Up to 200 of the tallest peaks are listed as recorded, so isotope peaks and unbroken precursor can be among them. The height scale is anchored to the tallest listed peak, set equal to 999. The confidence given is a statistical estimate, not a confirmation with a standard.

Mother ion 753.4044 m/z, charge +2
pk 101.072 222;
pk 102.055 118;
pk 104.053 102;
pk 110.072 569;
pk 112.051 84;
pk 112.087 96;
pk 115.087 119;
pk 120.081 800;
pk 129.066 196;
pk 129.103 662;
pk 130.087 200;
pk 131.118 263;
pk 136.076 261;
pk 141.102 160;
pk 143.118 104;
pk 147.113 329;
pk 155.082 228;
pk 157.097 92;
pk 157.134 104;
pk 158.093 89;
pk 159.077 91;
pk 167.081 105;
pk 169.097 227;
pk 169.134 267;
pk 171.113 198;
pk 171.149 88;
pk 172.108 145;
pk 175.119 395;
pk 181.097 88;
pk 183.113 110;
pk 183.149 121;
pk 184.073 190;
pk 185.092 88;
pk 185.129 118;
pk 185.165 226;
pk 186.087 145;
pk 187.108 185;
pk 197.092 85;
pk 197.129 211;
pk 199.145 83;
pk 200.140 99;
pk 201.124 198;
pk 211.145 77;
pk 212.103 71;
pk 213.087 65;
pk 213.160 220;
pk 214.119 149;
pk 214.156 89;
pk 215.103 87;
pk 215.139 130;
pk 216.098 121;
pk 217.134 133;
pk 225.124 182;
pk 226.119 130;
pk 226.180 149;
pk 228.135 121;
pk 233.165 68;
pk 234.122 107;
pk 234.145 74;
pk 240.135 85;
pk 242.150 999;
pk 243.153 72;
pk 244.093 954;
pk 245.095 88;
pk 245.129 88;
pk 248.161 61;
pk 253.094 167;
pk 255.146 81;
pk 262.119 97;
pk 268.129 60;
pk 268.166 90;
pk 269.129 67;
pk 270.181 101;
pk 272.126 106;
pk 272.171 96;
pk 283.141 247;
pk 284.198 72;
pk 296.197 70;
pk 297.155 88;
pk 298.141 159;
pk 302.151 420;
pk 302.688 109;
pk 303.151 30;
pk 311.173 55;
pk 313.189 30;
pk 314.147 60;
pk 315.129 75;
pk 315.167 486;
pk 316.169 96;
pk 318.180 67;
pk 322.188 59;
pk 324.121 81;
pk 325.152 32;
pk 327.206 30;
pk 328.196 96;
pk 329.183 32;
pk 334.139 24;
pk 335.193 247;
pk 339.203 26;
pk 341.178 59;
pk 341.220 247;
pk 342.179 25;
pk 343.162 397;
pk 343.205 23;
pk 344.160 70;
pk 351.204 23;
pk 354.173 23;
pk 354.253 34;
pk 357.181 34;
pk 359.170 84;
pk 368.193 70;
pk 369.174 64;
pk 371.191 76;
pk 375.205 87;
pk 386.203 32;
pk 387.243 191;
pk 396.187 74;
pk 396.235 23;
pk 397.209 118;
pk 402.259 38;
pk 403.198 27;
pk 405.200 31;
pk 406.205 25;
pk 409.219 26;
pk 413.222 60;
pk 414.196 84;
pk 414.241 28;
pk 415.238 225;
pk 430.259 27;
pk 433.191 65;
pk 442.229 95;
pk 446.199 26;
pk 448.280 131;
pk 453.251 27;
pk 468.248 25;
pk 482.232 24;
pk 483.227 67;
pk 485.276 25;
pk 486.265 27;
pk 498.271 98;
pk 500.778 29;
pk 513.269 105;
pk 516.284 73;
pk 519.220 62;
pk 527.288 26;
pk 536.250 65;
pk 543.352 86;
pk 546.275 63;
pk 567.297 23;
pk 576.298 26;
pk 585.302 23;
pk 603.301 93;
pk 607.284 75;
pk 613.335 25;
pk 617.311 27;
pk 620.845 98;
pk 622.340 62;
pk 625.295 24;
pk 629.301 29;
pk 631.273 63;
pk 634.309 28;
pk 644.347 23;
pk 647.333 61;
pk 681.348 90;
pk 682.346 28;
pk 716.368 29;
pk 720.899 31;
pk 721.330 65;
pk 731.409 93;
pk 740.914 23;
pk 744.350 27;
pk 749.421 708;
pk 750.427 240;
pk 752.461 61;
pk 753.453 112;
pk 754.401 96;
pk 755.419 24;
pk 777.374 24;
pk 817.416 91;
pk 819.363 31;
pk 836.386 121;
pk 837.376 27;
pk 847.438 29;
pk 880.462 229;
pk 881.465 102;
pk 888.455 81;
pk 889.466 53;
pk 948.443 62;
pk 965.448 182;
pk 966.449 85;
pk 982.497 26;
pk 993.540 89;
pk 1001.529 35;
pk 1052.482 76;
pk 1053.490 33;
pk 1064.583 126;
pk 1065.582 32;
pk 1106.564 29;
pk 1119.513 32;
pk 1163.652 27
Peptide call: AGDVVAIMPGFITSK - 0.99
Precursor mass error: -1.1 ppm | Intensity explained: 35% | From protein: Small ribosomal subunit protein uS17m (mrps17, Q7S4E0) | Protein positions: 67-81 | Order taken from the database: A1-G2, P9-F11
Ion assignments:
- 101.072: a2
- 104.053: M immonium
- 120.081: F immonium
- 129.066: b2
- 129.103: y1-H2O
- 130.087: y1-NH3
- 147.113: y1
- 216.098: a3
- 234.145: y2
- 244.093: b3
- 245.095: b3 M+1
- 270.181: int(VVA)
- 272.126: int(GDV)
- 284.198: int(VAI)
- 302.151: int(PGF)
- 303.151: int(PGF) M+1
- 315.167: a4
- 316.169: int(AIM)
- 318.180: int(GFI)
- 325.152: b4-H2O
- 335.193: y3
- 343.162: b4
- 371.191: int(GDVV)
- 413.222: int(AIMP)
- 415.238: int(VAIM)
- 433.191: int(MPGF)
- 442.229: b5
- 448.280: y4
- 485.276: a6
- 513.269: b6
- 516.284: int(PGFIT)
- 731.409: y7-H2O
- 749.421: y7
- 750.427: y7 M+1
- 880.462: y8
- 881.465: y8 M+1
- 993.540: y9
- 1064.583: y10
- 1065.582: y10 M+1
- 1163.652: y11

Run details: Taxon: Neurospora crassa. Proteolysis was carried out with trypsin. Run on Q Exactive.